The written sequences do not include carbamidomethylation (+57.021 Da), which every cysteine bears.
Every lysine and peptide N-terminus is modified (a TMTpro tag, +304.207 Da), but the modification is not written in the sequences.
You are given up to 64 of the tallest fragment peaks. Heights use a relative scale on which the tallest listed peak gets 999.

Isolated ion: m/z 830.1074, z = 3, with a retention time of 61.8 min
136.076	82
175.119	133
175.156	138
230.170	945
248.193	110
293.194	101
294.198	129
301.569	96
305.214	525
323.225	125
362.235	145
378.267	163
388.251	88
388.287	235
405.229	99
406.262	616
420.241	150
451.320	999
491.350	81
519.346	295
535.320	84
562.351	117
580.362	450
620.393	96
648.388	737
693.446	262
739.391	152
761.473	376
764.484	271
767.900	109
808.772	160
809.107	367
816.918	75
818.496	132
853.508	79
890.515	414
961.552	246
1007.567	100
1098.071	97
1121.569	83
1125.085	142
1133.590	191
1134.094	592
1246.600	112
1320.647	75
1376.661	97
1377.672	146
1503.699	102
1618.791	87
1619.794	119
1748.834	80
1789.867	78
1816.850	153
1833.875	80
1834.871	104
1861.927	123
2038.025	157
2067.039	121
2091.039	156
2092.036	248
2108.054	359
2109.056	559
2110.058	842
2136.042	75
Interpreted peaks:
y1+ +K	451.320
y2+ +E	580.362
y3+ +L	693.446
y4+ +A	764.484
y6+ +NE	1007.567
b1+ +T	406.262
b2+ +L	519.346
b3+ +E	648.388
b4+ +I	761.473
b5+ +E	890.515
b6+ +A	961.552
y2-H2O+	562.351
a1+	378.267
a2+	491.350
a3+	620.393
precursor-CH4SO+++	808.772
intact tag	305.214
precursor-CH4SO+++ iso1	809.107
Best hit: TLEIEACRGM(ox)NEALEK
Probability correct: 99%
Close rivals: -
Modifications: oxidation on M10 | Monoisotopic mass: 2487.2958 Da | Precursor error: +1.8 ppm | Cleavages seen: 11 of 15 | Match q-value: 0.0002 | From protein: Neurofilament light polypeptide (Nefl, P19527) | Residues: 317-332

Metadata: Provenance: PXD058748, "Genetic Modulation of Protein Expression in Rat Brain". Biological source: Rattus norvegicus. The sample: material: whole brain. Cleaved with trypsin. MS instrument: Orbitrap Fusion | fragmentation: HCD.